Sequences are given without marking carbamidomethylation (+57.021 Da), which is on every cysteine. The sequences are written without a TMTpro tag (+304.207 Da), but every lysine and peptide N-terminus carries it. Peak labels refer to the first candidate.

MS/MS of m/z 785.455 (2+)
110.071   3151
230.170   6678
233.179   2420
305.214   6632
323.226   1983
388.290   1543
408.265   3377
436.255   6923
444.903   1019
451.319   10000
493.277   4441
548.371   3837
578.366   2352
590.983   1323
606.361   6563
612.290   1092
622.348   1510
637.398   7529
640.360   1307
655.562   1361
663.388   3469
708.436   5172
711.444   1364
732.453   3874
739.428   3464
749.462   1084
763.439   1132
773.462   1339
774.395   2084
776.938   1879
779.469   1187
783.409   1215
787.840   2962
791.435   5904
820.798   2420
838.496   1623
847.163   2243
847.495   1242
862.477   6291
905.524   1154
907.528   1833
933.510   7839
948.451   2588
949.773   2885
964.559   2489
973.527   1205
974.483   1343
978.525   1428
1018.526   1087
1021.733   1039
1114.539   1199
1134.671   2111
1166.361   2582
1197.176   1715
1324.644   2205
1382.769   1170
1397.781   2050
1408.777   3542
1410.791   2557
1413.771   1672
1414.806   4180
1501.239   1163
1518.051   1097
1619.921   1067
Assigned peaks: 305.214 [intact tag], 408.265 [a1], 436.255 [b1], 451.319 [y1], 493.277 [b2], 578.366 [a3], 606.361 [b3], 637.398 [y2], 663.388 [b4], 708.436 [y3], 776.938 [precursor-NH3^2], 779.469 [y4], 791.435 [b5], 862.477 [b6], 905.524 [a7], 907.528 [y5], 933.510 [b7], 964.559 [y6], 1134.671 [y8]
Likeliest peptide: MGLGQAAWK
Match probability: 99%
Modifications: only the fixed ones
Formula: C59[13C]14H118N14[15N]4O17S
Calculated monoisotopic mass: 1568.8994 Da
Species: Homo sapiens
Measured neutral mass: 1568.895 Da
Stretches of unproven order: none

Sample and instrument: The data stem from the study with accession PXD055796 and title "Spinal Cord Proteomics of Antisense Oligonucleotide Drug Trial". This one is from Homo sapiens. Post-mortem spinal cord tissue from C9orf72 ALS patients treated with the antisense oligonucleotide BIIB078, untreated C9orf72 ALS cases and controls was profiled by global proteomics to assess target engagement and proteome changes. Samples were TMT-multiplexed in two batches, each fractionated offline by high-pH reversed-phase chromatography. The sample was digested using trypsin. How were the spectra acquired? On Orbitrap Astral, using HCD.